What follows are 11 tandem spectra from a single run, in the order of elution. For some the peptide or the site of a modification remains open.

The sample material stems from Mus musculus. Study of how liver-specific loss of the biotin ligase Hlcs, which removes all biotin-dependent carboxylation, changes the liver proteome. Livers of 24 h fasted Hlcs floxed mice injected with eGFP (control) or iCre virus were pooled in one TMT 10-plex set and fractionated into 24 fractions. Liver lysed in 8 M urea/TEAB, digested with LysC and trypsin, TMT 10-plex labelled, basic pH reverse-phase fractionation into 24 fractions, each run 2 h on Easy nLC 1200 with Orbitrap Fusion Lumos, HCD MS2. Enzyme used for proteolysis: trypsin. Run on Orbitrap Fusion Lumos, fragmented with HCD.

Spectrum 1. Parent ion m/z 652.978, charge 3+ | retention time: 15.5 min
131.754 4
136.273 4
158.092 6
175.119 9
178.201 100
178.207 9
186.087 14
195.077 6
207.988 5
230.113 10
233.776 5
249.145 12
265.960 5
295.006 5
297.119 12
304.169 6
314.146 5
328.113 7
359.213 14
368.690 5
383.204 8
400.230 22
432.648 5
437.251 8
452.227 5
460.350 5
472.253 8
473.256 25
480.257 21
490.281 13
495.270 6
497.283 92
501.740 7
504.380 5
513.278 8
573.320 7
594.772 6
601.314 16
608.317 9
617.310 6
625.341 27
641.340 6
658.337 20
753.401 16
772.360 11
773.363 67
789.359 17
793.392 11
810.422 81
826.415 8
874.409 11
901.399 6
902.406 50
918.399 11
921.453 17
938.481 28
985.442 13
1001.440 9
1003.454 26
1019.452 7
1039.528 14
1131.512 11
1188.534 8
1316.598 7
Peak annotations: no ion series assigned
Plausible peptides: unidentified

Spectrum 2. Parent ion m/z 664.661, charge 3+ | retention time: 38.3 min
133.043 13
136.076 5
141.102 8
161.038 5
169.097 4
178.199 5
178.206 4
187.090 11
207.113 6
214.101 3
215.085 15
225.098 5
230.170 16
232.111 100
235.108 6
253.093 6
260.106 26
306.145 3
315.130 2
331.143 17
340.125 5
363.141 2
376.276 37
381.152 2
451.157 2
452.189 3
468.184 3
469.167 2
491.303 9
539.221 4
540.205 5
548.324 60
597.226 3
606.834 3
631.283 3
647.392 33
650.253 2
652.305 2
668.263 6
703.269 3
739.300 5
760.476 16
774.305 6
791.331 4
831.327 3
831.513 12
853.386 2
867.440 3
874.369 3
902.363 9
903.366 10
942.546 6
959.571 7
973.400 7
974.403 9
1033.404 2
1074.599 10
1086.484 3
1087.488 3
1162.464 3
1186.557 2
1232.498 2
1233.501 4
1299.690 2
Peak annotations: a2 = 232.11; y3 = 548.32; y1 = 376.28; y4 = 647.39; b2 = 260.11; b3 = 331.14; y5 = 760.48; intact tag = 230.17; a1 = 133.04; y6 = 831.51; y8 = 1074.60; y2 = 491.30; y7 = 959.57; int AY = 235.11; int AY-CO = 207.11; y7-NH3 = 942.55; int HD = 253.09; int SH = 225.10; int SHD = 340.13; Imm-Y = 136.08; b11 iso1 = 1233.50; int SHDQ = 468.18; int AYA = 306.15; int HDQA = 452.19; int DQA = 315.13; b11 = 1232.50; int HDQ = 381.15; b9 = 1033.40; int ESHD = 469.17
Plausible peptides:
- C(+57.02)VAYAESHDQALVGDK(+229.16) (confident)

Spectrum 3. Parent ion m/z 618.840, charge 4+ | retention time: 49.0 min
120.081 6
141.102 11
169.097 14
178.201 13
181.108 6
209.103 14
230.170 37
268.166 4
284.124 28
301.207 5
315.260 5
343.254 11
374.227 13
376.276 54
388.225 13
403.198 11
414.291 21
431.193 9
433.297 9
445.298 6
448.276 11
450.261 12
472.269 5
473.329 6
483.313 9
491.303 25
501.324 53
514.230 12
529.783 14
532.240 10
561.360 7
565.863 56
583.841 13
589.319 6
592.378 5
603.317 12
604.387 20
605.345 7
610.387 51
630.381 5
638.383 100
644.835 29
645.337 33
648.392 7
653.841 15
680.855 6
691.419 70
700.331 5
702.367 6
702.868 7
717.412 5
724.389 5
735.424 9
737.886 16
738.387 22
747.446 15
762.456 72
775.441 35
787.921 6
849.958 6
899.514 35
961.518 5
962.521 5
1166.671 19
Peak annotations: b4 = 638.38; y5 = 762.46; y4 = 691.42; y1 = 376.28; b3 = 501.32; a4 = 610.39; intact tag = 230.17; y6 = 899.51; b5 = 775.44; b10-H2O^2 iso1 = 645.34; b10-H2O^2 = 644.84; int PAD = 284.12; y2 = 491.30; b12^2 iso1 = 738.39; b2 = 414.29; y3 = 604.39; y9 = 1166.67; b12^2 = 737.89; b10^2 = 653.84; a5 = 747.45; b8^2 = 529.78; int PA = 169.10; int HA = 209.10; b5^2 = 388.23; y9^2 = 583.84; y6^2 = 450.26; b9^2 = 603.32; b1 = 343.25; int PA-CO = 141.10; int PADFT = 532.24; b3-H2O = 483.31; int PADF = 431.19; b11^2 iso1 = 702.87; b11^2 = 702.37; a3 = 473.33; Imm-F = 120.08; int HA-CO = 181.11; b7^2 = 472.27; a1 = 315.26; int PAV = 268.17
Plausible peptides:
- (+229.16)-LASHHPADFTPAVHASLDK(+229.16) (confident)

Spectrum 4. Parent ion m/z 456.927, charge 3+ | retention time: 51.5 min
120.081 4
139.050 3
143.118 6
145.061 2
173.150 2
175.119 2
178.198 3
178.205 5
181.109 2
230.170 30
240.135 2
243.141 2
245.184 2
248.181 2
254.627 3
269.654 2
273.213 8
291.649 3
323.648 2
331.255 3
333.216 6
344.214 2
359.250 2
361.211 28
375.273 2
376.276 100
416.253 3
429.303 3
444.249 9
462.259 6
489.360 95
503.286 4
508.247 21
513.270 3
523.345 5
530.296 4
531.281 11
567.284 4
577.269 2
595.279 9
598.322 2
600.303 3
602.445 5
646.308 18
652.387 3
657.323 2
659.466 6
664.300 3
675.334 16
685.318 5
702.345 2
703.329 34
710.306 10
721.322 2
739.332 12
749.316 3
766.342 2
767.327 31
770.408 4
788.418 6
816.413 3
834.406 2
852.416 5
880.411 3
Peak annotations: y1 = 376.28; y2 = 489.36; b5-CH4SO = 703.33; b5 = 767.33; intact tag = 230.17; b1 = 361.21; b2 = 508.25; b4-CH4SO = 646.31; a5 = 739.33; b3-CH4SO = 531.28; b4 = 710.31; b3 = 595.28; b2-CH4SO = 444.25; y4 = 659.47; a1 = 333.22; a6 = 852.42; y3 = 602.45; a3 = 567.28; b5-H2O = 749.32; b6-CH4SO = 816.41; b6 = 880.41; y1-NH3 = 359.25; b3-H2O = 577.27; y2^2 = 245.18
Plausible peptides:
- (+229.16)-MM(+15.99)SN(+0.98)GILK(+229.16) (confident)

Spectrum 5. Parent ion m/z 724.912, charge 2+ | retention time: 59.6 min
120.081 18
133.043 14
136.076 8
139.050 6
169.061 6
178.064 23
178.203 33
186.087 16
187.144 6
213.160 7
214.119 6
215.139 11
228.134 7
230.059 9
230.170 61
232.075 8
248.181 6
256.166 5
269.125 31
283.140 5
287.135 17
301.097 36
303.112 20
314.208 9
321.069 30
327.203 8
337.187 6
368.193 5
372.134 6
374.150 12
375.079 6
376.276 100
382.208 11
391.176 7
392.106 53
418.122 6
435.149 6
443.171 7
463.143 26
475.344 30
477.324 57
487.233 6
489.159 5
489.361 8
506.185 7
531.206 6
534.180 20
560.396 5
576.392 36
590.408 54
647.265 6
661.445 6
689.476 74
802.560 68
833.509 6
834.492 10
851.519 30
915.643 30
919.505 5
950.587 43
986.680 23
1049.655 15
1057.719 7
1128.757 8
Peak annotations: y1 = 376.28; y4 = 689.48; y5 = 802.56; intact tag = 230.17; y2 = 477.32; y3 = 590.41; b3 = 392.11; y6 = 915.64; b2 = 321.07; b4 = 463.14; y7 = 986.68; int C(+57.02)AA = 303.11; b5 = 534.18; a1 = 133.04; int C(+57.02)AAA = 374.15; int LT = 215.14; int VLT = 314.21; int C(+57.02)A = 232.08; int AAAI = 327.20; y9 = 1128.76; y8 = 1057.72; int IV = 213.16; a5 = 506.19; b6 = 647.27; int AAA = 214.12; int LT-CO = 187.14; a4 = 435.15; int AAI = 256.17
Plausible peptides:
- C(+57.02)C(+57.02)AAAIIVLTK(+229.16) (confident)

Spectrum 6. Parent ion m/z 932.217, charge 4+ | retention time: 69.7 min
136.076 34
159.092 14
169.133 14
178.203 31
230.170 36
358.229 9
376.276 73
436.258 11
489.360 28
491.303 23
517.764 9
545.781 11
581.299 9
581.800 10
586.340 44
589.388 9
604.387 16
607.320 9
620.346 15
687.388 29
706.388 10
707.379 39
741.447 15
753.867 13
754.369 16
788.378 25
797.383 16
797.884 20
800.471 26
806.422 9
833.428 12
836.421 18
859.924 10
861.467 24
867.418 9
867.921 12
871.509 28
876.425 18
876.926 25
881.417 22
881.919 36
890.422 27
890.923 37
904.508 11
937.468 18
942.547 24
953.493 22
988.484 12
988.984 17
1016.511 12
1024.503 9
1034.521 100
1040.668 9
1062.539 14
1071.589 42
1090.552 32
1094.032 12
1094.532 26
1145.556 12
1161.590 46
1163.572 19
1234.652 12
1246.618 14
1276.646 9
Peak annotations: y7 = 1034.52; y1 = 376.28; b8 = 1161.59; b3 = 586.34; y4 = 707.38; b13^2 iso1 = 890.92; b13-H2O^2 iso1 = 881.92; intact tag = 230.17; Imm-Y = 136.08; b7 = 1090.55; b13^2 = 890.42; b18-NH3^2 = 1094.53; b12-H2O^2 = 788.38; y2 = 491.30; b13-H2O^2 = 881.42; b6 = 953.49; b12^2 iso1 = 797.88; y8 = 1163.57; y6 = 937.47; y5 = 836.42; b15^2 iso1 = 988.98; b12^2 = 797.38; b11^2 iso1 = 754.37; y3 = 620.35; Imm-W = 159.09; b11^2 = 753.87; b18-H2O^2 = 1094.03; b15^2 = 988.48; y8-H2O = 1145.56; y7-H2O = 1016.51; b7^2 = 545.78; b8^2 iso1 = 581.80; b8^2 = 581.30; b5 = 806.42; y7^2 = 517.76; y9 = 1276.65
Plausible peptides:
- (+229.16)-LQDYGFHAPTM(+15.99)SWPVAGTLMIEPTESEDK(+229.16) via the M+1 peak (fairly confident)

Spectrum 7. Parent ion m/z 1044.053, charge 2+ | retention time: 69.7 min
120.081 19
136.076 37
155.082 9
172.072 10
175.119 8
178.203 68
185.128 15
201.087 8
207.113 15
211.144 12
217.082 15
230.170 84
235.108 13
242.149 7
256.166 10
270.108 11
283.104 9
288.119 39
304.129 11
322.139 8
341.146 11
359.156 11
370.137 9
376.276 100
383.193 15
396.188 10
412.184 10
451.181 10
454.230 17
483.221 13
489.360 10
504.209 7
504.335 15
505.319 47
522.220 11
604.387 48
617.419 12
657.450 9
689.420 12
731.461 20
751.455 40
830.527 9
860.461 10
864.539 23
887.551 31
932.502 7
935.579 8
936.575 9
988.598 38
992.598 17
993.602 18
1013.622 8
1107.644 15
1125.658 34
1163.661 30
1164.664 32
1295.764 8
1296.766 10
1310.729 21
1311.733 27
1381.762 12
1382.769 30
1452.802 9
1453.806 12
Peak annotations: y1 = 376.28; intact tag = 230.17; y3 = 604.39; y2 = 505.32; y4 = 751.46; int SEA = 288.12; Imm-Y = 136.08; y9 iso1 = 1164.66; y9 = 1163.66; y10 iso1 = 1311.73; y5 = 864.54; y10 = 1310.73; Imm-F = 120.08; y7 iso1 = 993.60; y7 = 992.60; a2 = 207.11; b2 = 235.11; y12 iso1 = 1453.81; y11 = 1381.76; b5 = 522.22; int SEA-H2O = 270.11; b3-H2O = 304.13; b4 = 451.18; int ALA = 256.17; y12 = 1452.80; y6 iso1 = 936.58; b3 = 322.14; y6 = 935.58; b5-H2O = 504.21; int GAL = 242.15
Plausible peptides:
- AYSEALAAFGNGALFVEK(+229.16) (confident)

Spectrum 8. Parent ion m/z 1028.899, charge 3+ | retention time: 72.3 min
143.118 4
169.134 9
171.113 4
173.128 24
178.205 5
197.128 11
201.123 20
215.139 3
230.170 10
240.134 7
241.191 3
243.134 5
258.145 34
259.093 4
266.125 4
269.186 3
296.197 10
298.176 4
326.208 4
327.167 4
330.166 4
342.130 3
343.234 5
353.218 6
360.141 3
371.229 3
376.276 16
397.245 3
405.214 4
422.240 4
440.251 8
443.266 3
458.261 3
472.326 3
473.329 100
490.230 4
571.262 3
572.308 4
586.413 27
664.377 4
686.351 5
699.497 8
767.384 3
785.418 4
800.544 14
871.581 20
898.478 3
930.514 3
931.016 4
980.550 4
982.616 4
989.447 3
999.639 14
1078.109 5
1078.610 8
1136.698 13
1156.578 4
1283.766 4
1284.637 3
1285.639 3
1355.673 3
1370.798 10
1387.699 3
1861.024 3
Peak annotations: y2 = 473.33; b3 = 258.15; y3 = 586.41; a2 = 173.13; b2 = 201.12; y6 = 871.58; y1 = 376.28; y5 = 800.54; y7 = 999.64; y8 = 1136.70; int PV = 197.13; int PVV = 296.20; y10 = 1370.80; intact tag = 230.17; int PV-CO = 169.13; y17^2 iso1 = 1078.61; b5-H2O = 440.25; y4 = 699.50; b3-H2O = 240.13; b4-H2O = 353.22; y17^2 = 1078.11; a4 = 343.23; int LE = 243.13; int PVVFEN = 686.35; int LG-CO = 143.12; int SLE = 330.17; int PVVFE = 572.31; int HQ = 266.13; int EE = 259.09; y14^2 iso1 = 931.02; int VFEN = 490.23; y7-NH3 = 982.62; y9 = 1283.77; int TPV = 298.18; int LG = 171.11; int EET-H2O = 342.13; b4 = 371.23; int TI = 215.14; y14^2 = 930.51; b5 = 458.26; int TPVV = 397.25; int EET = 360.14; int PVVF = 443.27
Plausible peptides:
- SLGLSLEETPVVFENVSFHQATILPK(+229.16) (confident)

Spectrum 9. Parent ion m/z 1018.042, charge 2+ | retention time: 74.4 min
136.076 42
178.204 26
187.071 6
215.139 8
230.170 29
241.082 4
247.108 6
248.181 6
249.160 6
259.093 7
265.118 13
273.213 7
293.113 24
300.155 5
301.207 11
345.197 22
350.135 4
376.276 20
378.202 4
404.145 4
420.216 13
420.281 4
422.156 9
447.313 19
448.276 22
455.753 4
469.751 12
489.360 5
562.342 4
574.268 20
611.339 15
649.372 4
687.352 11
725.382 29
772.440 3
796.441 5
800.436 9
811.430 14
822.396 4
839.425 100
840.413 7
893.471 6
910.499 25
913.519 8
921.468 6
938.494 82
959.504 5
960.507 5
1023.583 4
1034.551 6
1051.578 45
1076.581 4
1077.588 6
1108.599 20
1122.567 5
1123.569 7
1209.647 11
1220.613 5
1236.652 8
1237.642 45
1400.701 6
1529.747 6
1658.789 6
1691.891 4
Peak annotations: Imm-Y = 136.08; intact tag = 230.17; b1 = 345.20; y1 = 376.28; b3 = 574.27; y2 = 447.31; b4 = 687.35; b5 = 800.44; b6 = 913.52; y7 iso1 = 1123.57; y5 = 796.44; y6 iso1 = 960.51; y7 = 1122.57; y6 = 959.50; b7 = 1076.58; y4 = 649.37; int FSD = 350.14; y3 = 562.34; a5 = 772.44
Plausible peptides:
- (+229.16)-N(+0.98)NDLILYYFSDAK(+229.16) (confident)

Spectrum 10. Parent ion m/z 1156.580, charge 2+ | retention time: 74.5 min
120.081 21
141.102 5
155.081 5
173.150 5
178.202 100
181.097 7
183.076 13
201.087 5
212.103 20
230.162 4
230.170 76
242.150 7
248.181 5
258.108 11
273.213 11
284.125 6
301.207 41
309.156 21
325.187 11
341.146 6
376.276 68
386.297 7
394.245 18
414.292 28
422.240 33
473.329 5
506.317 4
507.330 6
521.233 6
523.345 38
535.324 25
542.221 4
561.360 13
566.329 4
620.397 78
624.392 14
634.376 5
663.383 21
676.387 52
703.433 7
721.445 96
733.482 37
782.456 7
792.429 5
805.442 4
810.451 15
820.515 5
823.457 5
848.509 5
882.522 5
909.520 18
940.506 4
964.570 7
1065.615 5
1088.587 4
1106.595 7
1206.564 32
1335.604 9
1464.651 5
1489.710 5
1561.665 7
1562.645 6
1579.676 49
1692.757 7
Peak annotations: y3 = 620.40; intact tag = 230.17; y1 = 376.28; b4 = 676.39; b12 = 1579.68; b1 = 301.21; y2 = 523.35; y4 = 733.48; b9 = 1206.56; b2 = 414.29; Imm-F = 120.08; b3 = 561.36; a1 = 273.21; b10 = 1335.60; b13 = 1692.76; a2 = 386.30; y7 = 1106.60; b12-H2O = 1561.67; b12-NH3 = 1562.65; y11 = 1489.71; y5 = 848.51; b5 = 823.46; b11 = 1464.65; b5-H2O = 805.44; y7-H2O = 1088.59; y2-NH3 = 506.32
Plausible peptides:
- (+229.16)-ALFDFN(-17.03)GNDEEDLPFK(+229.16) (doubtful)
- (+229.16)-ALFDFNGN(-17.03)DEEDLPFK(+229.16) (doubtful)

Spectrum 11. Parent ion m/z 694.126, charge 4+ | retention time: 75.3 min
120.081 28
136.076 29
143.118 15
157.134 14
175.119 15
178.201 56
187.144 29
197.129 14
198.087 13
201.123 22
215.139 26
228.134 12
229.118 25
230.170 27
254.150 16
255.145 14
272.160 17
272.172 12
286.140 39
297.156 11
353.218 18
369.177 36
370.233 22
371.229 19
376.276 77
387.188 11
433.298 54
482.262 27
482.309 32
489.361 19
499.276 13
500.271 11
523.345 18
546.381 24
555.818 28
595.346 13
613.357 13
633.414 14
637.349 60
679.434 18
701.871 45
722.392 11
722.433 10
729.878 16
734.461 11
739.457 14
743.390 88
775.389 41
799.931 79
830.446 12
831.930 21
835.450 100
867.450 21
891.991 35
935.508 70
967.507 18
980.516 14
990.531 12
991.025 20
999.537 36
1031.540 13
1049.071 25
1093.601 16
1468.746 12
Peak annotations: y14-CH4SO^2 = 835.45; y12-CH4SO^2 = 743.39; y13-CH4SO^2 = 799.93; y16-CH4SO^2 = 935.51; y10^2 = 637.35; y11^2 = 701.87; y12^2 = 775.39; b3 = 286.14; y17-CH4SO^2 = 999.54; y4 = 482.31; Imm-Y = 136.08; y9^2 = 555.82; b5-H2O = 482.26; b2 = 229.12; y6^2 = 370.23; a2 = 201.12; y14^2 = 867.45; y13^2 = 831.93; y16^2 = 967.51; int GIT = 272.16; int GIT-H2O = 254.15; y9-NH3 = 1093.60; y1 = 175.12; y6 = 739.46; y2-NH3 = 255.15; y8-NH3 = 980.52; y17^2 = 1031.54; b6 = 613.36; b6-H2O = 595.35; y8^2 = 499.28; y2 = 272.17; int DGIT = 387.19; b5 = 500.27; y6-NH3 = 722.43
Plausible peptides:
- IDGITIVQSLAIM(+15.99)EYLEETRPIPR (confident)